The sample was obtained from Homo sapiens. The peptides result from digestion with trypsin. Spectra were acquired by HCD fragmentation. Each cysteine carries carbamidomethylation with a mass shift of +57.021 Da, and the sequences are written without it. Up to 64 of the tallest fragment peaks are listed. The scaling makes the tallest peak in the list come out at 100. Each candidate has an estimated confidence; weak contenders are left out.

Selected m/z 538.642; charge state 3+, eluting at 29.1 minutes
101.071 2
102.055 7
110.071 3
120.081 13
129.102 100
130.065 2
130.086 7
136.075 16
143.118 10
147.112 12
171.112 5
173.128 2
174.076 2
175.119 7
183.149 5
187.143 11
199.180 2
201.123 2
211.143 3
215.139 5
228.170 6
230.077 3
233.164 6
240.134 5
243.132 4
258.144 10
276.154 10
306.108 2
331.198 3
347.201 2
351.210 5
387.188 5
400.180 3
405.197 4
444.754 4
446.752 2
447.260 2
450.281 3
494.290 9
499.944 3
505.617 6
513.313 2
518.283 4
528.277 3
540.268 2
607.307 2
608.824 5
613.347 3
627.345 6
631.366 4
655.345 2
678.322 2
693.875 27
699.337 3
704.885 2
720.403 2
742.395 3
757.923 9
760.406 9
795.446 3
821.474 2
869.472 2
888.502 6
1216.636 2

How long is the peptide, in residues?
It has 14 residues.

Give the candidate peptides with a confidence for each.
VKGINDVKELIEEK
Est. probability: 99%

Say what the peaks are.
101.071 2 ?
102.055 7 E immonium
110.071 3 ?
120.081 13 ?
129.102 100 y1-H2O
130.065 2 ?
130.086 7 y1-NH3
136.075 16 ?
143.118 10 ?
147.112 12 y1
171.112 5 ?
173.128 2 ?
174.076 2 ?
175.119 7 ?
183.149 5 ?
187.143 11 ?
199.180 2 ?
201.123 2 ?
211.143 3 b2-NH3
215.139 5 ?
228.170 6 b2
230.077 3 ?
233.164 6 ?
240.134 5 ?
243.132 4 ?
258.144 10 y2-H2O
276.154 10 y2
306.108 2 ?
331.198 3 ?
347.201 2 ?
351.210 5 ?
387.188 5 y3-H2O
400.180 3 int. GIND
405.197 4 y3
444.754 4 y7++
446.752 2 ?
447.260 2 ?
450.281 3 ?
494.290 9 y8++
499.944 3 ?
505.617 6 y13+++
513.313 2 ?
518.283 4 y4
528.277 3 ?
540.268 2 ?
607.307 2 ?
608.824 5 y10++
613.347 3 ?
627.345 6 b6
631.366 4 y5
655.345 2 ?
678.322 2 ?
693.875 27 y12++
699.337 3 ?
704.885 2 ?
720.403 2 ?
742.395 3 y6-H2O
757.923 9 y13++
760.406 9 y6
795.446 3 ?
821.474 2 ?
869.472 2 ?
888.502 6 y7
1216.636 2 y10